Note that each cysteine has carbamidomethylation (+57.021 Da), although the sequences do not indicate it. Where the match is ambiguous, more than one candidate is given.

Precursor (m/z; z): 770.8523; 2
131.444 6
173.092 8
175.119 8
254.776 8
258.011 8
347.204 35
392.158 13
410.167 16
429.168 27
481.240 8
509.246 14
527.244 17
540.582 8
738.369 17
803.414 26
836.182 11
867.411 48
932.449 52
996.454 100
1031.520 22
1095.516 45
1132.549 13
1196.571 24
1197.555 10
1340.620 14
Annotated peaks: 175.12 y1, 347.20 y3, 738.37 y6, 867.41 y7, 996.45 y8, 1095.52 y9, 1196.57 y10, 1340.62 y12, 803.41 y7-CH4SO, 932.45 y8-CH4SO, 1031.52 y9-CH4SO, 527.24 b6-H2O, 173.09 a2
Peptide call: EAGSTVEEM(ox)MIATR
Estimated confidence: 50%
Other possibilities: EAGSTVEEMM(ox)IATR [45%]
Positional isomers that this scan does not fully resolve.
From protein: Glutamyl-tRNA(Gln) amidotransferase subunit A (gatA1, A0A0D8FW34); Species: Ferrimicrobium acidiphilum

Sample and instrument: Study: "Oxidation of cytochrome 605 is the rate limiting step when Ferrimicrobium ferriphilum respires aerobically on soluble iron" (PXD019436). Biological source: Ferrimicrobium acidiphilum DSM 19497. Sample conditions: strain: DSM 19497; material: cells. Enzyme: trypsin. How were the spectra acquired? On Orbitrap Fusion, using HCD.